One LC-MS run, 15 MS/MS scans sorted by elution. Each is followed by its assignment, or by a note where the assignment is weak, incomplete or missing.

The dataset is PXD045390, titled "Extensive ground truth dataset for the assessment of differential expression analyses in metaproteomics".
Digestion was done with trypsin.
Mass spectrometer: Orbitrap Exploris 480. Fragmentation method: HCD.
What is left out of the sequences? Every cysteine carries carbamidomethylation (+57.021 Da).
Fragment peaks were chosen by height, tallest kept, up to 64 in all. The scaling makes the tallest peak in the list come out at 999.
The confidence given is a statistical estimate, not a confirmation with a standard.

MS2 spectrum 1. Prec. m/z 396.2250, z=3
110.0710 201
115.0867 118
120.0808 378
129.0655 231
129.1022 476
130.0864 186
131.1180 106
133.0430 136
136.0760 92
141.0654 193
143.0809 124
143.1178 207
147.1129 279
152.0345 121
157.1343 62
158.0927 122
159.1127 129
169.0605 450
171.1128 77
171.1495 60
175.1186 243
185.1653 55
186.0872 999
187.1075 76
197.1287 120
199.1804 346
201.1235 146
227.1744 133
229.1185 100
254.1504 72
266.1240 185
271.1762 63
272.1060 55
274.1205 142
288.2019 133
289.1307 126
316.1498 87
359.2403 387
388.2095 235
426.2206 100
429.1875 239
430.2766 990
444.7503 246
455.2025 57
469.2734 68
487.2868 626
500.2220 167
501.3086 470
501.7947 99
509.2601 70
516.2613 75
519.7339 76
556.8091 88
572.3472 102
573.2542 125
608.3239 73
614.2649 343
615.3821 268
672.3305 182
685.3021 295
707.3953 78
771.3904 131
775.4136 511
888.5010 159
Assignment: GQILCKPGSVK
Confidence: 99%
PTMs: only the fixed ones; Precursor mass error: -0.7 ppm; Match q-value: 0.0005; Order not shown by the fragments: G1-Q2, P7-V10
Ions assigned:
129.10 y1-H2O
130.09 y1-NH3
133.04 imm C(cam)
147.11 y1
158.09 a2
169.06 b2-NH3
186.09 b2
187.11 y4-NH3++
271.18 a3
388.21 y7++
444.75 y8++
469.27 y5-H2O
487.29 y5
556.81 y10-NH3++
615.38 y6
775.41 y7
888.50 y8

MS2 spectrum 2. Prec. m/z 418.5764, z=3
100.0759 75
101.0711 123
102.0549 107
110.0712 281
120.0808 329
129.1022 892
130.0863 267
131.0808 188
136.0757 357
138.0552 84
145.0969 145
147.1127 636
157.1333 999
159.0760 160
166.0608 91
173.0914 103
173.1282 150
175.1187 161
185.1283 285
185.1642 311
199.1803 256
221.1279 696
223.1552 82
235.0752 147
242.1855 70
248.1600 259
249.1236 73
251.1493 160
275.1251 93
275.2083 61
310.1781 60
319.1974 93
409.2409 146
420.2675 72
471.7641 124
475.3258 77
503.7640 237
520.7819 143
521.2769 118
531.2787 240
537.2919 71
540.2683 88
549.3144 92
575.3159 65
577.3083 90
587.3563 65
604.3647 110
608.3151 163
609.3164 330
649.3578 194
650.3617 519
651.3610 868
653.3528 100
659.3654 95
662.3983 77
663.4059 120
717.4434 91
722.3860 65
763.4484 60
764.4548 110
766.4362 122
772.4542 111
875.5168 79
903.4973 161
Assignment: VIHHLIETYK isolated at M+1
Confidence: 99%
PTMs: none; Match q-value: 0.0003; Order not shown by the fragments: V1-I2, E7-T8
Ions assigned:
102.05 imm E
110.07 imm H
129.10 y1-H2O
130.09 y1-NH3
136.08 imm Y
147.11 y1
185.16 a2
310.18 y2
520.78 y8++
540.27 y4
653.35 y5
766.44 y6
903.50 y7

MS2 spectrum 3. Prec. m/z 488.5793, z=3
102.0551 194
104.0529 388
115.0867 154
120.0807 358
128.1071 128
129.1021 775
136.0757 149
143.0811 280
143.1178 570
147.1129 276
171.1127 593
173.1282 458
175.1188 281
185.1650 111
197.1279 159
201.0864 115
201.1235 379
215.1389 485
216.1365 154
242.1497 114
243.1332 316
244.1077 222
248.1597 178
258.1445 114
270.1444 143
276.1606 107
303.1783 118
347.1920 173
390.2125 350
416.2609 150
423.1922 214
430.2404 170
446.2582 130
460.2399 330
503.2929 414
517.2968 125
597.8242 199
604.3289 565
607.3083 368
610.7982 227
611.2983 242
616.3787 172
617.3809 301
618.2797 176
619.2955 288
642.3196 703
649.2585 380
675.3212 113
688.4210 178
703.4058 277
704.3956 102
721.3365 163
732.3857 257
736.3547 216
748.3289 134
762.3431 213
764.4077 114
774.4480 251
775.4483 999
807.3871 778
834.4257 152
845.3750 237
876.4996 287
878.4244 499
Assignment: IEFDTSKPDGTPR isolated at M+1
Confidence: 80%
Ions assigned:
102.06 imm E
120.08 imm F
175.12 y1
215.14 a2
243.13 b2
430.24 y4
610.80 y11++
611.30 y11++ iso1
642.32 y6
675.32 y12++

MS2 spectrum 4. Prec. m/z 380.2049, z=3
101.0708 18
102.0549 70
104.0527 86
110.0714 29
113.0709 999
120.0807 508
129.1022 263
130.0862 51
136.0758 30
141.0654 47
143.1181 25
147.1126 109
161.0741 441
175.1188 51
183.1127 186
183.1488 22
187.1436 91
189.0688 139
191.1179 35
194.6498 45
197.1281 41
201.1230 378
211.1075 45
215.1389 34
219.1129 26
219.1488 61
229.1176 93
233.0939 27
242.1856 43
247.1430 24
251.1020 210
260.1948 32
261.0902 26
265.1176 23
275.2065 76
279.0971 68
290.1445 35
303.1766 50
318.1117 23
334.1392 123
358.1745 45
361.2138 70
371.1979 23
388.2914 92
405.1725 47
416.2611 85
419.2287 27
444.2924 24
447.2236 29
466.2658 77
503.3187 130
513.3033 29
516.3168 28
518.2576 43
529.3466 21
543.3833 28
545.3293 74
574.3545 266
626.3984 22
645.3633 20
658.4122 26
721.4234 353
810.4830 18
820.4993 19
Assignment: GMEVFADLKK isolated at M+1
Confidence: 99%
PTMs: none; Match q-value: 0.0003; Order not shown by the fragments: G1-M2
Ions assigned:
102.05 imm E
104.05 imm M
120.08 imm F
129.10 y1-H2O
130.09 y1-NH3
147.11 y1
161.07 a2
189.07 b2
194.65 y3++
275.21 y2
318.11 b3
334.14 int. FAD
361.21 y6++
388.29 y3
447.22 int. EVFA
466.27 y8-H2O++
503.32 y4
574.35 y5
721.42 y6
820.50 y7

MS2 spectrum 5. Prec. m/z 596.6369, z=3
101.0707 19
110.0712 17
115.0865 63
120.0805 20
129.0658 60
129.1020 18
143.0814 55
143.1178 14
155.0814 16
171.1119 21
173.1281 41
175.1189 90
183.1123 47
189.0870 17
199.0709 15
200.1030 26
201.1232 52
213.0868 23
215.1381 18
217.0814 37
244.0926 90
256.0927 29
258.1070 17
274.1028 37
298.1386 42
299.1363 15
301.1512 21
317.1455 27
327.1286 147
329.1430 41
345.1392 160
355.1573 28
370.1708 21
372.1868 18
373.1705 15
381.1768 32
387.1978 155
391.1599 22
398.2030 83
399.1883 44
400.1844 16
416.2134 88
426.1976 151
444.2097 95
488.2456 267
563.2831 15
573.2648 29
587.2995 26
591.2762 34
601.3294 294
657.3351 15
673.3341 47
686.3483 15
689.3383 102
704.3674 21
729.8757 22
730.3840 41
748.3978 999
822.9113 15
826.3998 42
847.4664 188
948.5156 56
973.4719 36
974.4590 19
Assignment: AAGEIGTTIFHPVGTCR isolated at M+1
Confidence: 90%
PTMs: only the fixed ones; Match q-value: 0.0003; Order not shown by the fragments: G6-I9, P12-C16
Ions assigned:
110.07 imm H
115.09 a2
120.08 imm F
143.08 b2
175.12 y1
200.10 b3
301.15 a4
329.14 b4
673.33 y12++
689.34 y6
729.88 y13++
730.38 y13++ iso1
822.91 y15++
826.40 y7
973.47 y8

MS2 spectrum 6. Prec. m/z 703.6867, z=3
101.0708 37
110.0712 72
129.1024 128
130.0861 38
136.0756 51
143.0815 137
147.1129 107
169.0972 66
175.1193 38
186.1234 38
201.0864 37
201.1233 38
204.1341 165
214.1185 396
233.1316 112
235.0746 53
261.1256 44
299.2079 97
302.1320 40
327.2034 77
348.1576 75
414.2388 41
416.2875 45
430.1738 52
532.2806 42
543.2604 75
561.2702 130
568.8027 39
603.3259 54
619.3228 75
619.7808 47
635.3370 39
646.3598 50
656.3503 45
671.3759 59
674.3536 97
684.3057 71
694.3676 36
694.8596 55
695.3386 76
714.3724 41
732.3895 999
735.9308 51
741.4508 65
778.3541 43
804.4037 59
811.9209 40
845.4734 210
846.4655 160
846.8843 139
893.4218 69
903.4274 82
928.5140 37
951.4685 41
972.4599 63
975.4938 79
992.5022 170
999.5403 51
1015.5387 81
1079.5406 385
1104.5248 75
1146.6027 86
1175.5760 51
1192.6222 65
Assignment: ADRGPSWTTHEEPLDLVGK isolated at M+1
Confidence: 99%
PTMs: none; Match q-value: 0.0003; Order not shown by the fragments: A1-T8, P13-D15
Ions assigned:
110.07 imm H
129.10 y1-H2O
130.09 y1-NH3
147.11 y1
186.12 y2-H2O
204.13 y2
416.29 y4
568.80 y10++
619.32 y11++
619.78 b11++
684.31 b12++
741.45 y7
846.88 b15++
903.43 b16++
972.46 b9
999.54 y9

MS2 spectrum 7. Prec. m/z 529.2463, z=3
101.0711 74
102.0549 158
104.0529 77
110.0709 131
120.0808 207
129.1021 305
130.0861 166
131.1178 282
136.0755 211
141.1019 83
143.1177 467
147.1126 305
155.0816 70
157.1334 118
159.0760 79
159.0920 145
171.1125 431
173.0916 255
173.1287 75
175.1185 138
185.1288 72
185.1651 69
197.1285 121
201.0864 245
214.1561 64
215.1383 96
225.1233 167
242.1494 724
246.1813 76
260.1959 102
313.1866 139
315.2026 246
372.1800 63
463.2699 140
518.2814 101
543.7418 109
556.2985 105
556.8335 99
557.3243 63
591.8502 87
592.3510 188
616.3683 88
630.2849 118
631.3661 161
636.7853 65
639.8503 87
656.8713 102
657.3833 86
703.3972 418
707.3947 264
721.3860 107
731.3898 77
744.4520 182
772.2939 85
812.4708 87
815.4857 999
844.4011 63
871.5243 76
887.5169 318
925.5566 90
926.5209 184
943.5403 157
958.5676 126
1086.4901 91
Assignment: AELWN[+0.9840]GEHFADPAK
Confidence: 65%
Ions assigned:
102.05 imm E
110.07 imm H
120.08 imm F
129.10 y1-H2O
130.09 y1-NH3
147.11 y1
159.09 imm W
173.09 a2
201.09 b2
315.20 y3
543.74 y10++
636.79 y11++
1086.49 y10

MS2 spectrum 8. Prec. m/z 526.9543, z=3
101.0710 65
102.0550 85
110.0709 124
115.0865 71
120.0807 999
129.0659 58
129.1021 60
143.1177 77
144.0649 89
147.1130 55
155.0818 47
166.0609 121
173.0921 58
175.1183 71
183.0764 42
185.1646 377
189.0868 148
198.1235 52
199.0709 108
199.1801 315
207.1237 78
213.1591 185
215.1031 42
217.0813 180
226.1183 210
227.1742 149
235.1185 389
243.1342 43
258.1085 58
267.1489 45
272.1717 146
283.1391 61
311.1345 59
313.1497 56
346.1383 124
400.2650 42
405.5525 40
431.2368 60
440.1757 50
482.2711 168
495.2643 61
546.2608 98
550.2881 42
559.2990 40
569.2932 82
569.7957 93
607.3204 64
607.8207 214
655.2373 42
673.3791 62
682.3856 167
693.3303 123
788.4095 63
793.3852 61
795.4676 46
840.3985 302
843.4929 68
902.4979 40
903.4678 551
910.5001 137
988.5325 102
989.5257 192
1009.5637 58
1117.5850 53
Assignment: ILVDPHPDNAFAIR isolated at M+1
Confidence: 45%
Ions assigned:
110.07 imm H
120.08 imm F
175.12 y1
199.18 a2
227.17 b2
569.29 y10++
569.80 y10++ iso1
788.41 y7-H2O
903.47 y8

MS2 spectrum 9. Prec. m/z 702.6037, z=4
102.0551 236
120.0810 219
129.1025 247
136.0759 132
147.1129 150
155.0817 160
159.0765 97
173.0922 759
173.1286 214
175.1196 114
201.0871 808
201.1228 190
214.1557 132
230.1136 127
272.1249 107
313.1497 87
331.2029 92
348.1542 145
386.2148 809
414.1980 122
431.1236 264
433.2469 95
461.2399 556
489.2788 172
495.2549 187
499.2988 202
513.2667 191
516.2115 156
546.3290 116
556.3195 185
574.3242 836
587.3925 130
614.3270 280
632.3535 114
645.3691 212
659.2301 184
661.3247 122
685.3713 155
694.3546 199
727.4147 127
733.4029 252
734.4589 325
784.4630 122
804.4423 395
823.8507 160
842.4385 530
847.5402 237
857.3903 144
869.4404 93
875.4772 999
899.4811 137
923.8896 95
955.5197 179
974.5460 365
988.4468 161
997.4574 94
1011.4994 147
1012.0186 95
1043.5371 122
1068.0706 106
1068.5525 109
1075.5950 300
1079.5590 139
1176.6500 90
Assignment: AEAGEDVLSHPHSEEEEILFAQIKK isolated at M+1
Confidence: 90%
PTMs: none; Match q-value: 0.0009; Order not shown by the fragments: A1-E2, G4-V7, L8-H10, P11-E17, A21-K24
Ions assigned:
102.06 imm E
120.08 imm F
129.10 y1-H2O
147.11 y1
173.09 a2
201.09 b2
272.12 b3
587.39 y5
734.46 y6
842.44 y14-NH3++
847.54 y7
869.44 y23+++
899.48 y15++
923.89 b17++
1068.07 y18++

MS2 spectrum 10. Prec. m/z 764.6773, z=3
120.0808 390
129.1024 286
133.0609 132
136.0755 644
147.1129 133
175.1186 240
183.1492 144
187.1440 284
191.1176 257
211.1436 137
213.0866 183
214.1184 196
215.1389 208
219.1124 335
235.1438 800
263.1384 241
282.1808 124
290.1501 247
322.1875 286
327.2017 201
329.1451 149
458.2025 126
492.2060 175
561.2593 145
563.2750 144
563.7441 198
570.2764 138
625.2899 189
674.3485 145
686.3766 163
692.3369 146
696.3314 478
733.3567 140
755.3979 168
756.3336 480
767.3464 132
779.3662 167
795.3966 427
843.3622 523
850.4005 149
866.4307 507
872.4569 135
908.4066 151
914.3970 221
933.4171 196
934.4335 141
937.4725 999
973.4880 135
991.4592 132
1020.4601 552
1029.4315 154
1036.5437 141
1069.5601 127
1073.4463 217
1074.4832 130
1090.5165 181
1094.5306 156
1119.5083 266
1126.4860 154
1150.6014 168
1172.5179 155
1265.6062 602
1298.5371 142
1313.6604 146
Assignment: DCGLSFHAGQVVSGSDIDEAAR isolated at M+1
Confidence: 80%
Ions assigned:
120.08 imm F
175.12 y1
561.26 y5
674.35 y6
914.40 b18-H2O++
933.42 y9
1020.46 y10
1073.45 b10
1119.51 y11
1172.52 b11

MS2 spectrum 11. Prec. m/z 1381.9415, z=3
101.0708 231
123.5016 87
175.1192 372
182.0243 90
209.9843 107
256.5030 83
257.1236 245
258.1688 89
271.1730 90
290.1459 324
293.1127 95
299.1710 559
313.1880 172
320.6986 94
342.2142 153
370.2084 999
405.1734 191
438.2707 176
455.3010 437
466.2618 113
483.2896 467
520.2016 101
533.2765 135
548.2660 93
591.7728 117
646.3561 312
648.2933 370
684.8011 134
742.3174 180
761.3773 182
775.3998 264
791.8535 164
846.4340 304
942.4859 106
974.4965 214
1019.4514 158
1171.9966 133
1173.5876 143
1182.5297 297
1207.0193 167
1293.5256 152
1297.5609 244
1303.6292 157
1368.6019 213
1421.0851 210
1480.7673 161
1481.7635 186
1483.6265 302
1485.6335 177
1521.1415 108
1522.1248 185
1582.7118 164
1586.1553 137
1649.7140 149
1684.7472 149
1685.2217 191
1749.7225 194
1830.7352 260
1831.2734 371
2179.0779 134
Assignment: LGQAIYEAQQ[+0.9840]AEGGAAGDASAESGDNVVDADYEEIKDDDR
Confidence: 70%
Alternatives: LGQAIYEAQQAEGGAAGDASAESGDN[+0.9840]VVDADYEEIKDDDR 15%; LGQAIYEAQ[+0.9840]QAEGGAAGDASAESGDNVVDADYEEIKDDDR 5%
Ions assigned, taking the likeliest candidate:
101.07 imm Q
175.12 y1
257.12 int. GQA
271.17 a3
290.15 y2
293.11 int. YE
299.17 b3
313.19 int. QAI
342.21 a4
370.21 b4
405.17 y3
455.30 a5
466.26 b5-NH3
483.29 b5
520.20 y4
591.77 y9++
646.36 b6
648.29 y5
684.80 y11++
742.32 y12++
761.38 y6
775.40 b7
791.85 y13++
846.43 b8
974.50 b9
1019.45 y8
1182.53 y9
1207.02 y22++
1297.56 y10
1303.63 b12
1368.60 y11
1421.09 y28++
1483.63 y12
1485.63 y29++
1521.14 y30++
1582.71 y13
1649.71 y32++
1685.22 y33++
1749.72 y34++
1831.27 y35++

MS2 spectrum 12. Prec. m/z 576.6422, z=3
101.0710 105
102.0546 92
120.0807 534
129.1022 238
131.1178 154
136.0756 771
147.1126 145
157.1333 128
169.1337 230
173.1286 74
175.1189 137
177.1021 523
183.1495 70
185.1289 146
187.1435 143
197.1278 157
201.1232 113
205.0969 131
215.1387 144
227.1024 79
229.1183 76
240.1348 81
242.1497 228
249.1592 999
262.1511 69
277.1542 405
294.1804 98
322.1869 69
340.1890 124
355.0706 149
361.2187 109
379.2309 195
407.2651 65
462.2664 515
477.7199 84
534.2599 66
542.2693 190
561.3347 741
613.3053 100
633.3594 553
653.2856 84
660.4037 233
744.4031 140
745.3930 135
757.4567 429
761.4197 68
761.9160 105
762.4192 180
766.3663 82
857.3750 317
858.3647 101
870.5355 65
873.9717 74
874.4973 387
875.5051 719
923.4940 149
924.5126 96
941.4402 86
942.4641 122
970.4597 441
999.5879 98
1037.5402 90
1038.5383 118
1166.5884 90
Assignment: GFADSHLELPVVTVSR isolated at M+1
Confidence: 99%
PTMs: none; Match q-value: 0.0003; Order not shown by the fragments: G1-F2, A3-L7
Ions assigned:
102.05 imm E
120.08 imm F
175.12 y1
177.10 a2
205.10 b2
262.15 y2
340.19 int. ELP
361.22 y3
379.23 y7++
462.27 y4
534.26 b10++
561.33 y5
660.40 y6
757.46 y7
761.92 y14++
762.42 y14++ iso1
857.38 b8
870.54 y8
942.46 a9
970.46 b9
999.59 y9
1166.59 b11

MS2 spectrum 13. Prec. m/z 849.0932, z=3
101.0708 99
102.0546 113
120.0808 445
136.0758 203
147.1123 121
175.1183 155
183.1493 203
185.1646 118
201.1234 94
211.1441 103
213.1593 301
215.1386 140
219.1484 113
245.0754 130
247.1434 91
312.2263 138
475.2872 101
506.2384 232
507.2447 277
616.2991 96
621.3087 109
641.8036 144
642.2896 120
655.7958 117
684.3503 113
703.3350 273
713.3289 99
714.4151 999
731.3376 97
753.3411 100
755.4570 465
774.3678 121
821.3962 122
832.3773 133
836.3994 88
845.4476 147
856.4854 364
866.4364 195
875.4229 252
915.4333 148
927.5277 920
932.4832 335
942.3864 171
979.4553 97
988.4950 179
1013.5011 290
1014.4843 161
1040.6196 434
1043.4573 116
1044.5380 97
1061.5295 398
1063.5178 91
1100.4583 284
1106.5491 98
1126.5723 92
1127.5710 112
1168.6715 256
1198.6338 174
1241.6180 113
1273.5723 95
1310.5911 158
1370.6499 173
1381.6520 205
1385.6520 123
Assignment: IEHASGGTLFLDEIESMPAATQVK isolated at M+1
Confidence: 99%
PTMs: none; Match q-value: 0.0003; Order not shown by the fragments: I1-T8, P18-A20, T21-V23
Ions assigned:
101.07 imm Q
102.05 imm E
120.08 imm F
147.11 y1
215.14 a2
475.29 y4
621.31 b12++
714.42 y7
753.34 b8
845.45 y8
866.44 b9
932.48 y9
1013.50 b10
1061.53 y10
1126.57 b11
1127.57 b11 iso1
1241.62 b12
1370.65 b13

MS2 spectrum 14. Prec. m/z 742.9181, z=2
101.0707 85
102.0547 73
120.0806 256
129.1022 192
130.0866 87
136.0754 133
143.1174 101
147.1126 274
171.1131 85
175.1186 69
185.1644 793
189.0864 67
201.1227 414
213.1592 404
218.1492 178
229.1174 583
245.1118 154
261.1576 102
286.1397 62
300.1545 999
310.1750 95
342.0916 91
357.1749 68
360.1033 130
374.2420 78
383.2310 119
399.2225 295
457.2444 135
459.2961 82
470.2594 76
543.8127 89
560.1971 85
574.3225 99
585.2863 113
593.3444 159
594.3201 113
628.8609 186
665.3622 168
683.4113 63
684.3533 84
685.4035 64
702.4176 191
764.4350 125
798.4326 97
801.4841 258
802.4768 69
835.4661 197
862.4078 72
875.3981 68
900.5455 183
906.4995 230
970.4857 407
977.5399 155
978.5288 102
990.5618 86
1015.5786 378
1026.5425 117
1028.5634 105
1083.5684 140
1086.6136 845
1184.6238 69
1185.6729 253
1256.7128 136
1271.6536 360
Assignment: DLAVADVVKDLQAK
Confidence: 99%
PTMs: none; Precursor mass error: -2.0 ppm; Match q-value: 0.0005; Cleavage: one end was not made by the enzyme; Order not shown by the fragments: L11-Q12
Ions assigned:
101.07 imm Q
129.10 y1-H2O
130.09 y1-NH3
143.12 int. AV-CO
147.11 y1
171.11 int. AV
201.12 a2
218.15 y2
229.12 b2
286.14 int. VAD
300.15 b3
357.17 int. DLQ
399.22 b4
459.30 y4
470.26 b5
543.81 y10++
574.32 y5
585.29 b6
593.34 y11++
628.86 y12++
684.35 b7
685.40 y13++
702.42 y6
801.48 y7
900.55 y8
1015.58 y9
1026.54 b10
1086.61 y10
1185.67 y11
1256.71 y12

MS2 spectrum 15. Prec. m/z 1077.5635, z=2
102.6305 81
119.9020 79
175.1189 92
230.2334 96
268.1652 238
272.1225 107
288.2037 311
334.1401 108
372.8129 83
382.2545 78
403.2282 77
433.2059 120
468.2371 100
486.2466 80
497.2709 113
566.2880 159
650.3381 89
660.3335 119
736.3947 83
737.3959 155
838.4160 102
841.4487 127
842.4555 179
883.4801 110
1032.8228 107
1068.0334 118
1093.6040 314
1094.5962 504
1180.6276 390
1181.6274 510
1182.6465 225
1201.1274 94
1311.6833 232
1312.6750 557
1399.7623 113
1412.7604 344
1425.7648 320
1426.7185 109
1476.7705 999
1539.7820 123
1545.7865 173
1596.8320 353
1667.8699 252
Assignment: LTAAEAGN[+0.9840]LMSPLFGIYDLR isolated at M+1
Confidence: 85%
Alternatives: LTAAEAGNLMSPLFGIYDLR isolated at M+2 5%
PTMs: deamidation on N8; From protein: Uncharacterized protein (pRL80005, Q1M9K1); Species: Rhizobium johnstonii; Order not shown by the fragments: L1-E5, N8-L9, P12-L13, G15-I16
Ions assigned, taking the likeliest candidate:
175.12 y1
268.17 b3-H2O
272.12 int. AAE
288.20 y2
403.23 y3
468.24 b5-H2O
486.25 b5
566.29 y4
736.39 y6
737.40 y6 iso1
883.48 y7
1068.03 p-H2O++
1093.60 y9
1180.63 y10
1181.63 y10 iso1
1311.68 y11
1539.78 y13
1596.83 y14
1667.87 y15